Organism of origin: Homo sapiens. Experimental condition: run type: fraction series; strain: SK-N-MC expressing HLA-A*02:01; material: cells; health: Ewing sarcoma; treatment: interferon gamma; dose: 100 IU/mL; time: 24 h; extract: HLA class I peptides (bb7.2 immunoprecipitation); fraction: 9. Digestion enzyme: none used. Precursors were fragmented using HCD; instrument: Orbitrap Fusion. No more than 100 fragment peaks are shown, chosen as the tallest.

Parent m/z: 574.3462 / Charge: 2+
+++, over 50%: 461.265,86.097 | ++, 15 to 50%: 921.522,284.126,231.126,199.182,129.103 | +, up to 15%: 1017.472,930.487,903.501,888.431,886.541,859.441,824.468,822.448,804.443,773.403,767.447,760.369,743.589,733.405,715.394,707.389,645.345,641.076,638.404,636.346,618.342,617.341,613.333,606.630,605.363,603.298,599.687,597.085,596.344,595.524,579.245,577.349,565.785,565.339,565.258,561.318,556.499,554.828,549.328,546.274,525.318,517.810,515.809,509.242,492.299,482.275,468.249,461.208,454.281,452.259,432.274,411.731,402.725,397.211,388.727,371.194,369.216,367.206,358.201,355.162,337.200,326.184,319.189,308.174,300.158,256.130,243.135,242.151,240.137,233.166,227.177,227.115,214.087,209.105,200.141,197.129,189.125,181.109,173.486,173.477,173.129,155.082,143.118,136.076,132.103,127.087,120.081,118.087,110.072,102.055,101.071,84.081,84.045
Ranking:
1. LLPGELAKHAV, 0.99
PTMs: none
Mass error: +1.5 ppm
Explained intensity: 63%
Order taken from the database: none
Marked peaks: E-H2O immonium (84.05); K-NH3 immonium (84.08); L/I immonium (86.10); E immonium (102.06); H immonium (110.07); y1+ (118.09); internal PG-CO (127.09); internal PG (155.08); internal HA-CO (181.11); y2+ (189.13); a2+ (199.18); internal AK (200.14); internal HA (209.11); b2+ (227.18); internal EL (243.14); internal PGE (284.13); internal GEL (300.16); y3-H2O+ (308.17); y3+ (326.18); internal AKH (337.20); internal GELA (371.19); internal LPGE (397.21); y9-H2O++ (452.26); y4+ (454.28); y9++ (461.27); internal PGELA (468.25); b10++ (515.81); y10++ (517.81); y5+ (525.32); p-H2O++ (565.34); internal PGELAK (596.34); y6+ (638.40); y7+ (767.45); y8+ (824.47); y9+ (921.52)
Probably mixed in: RM[Oxidation]IEVQDEL (2+), giving y1+ (132.10); b4+ (546.27); b5+ (645.35); b6+ (773.40); b7+ (888.43); b8+ (1017.47)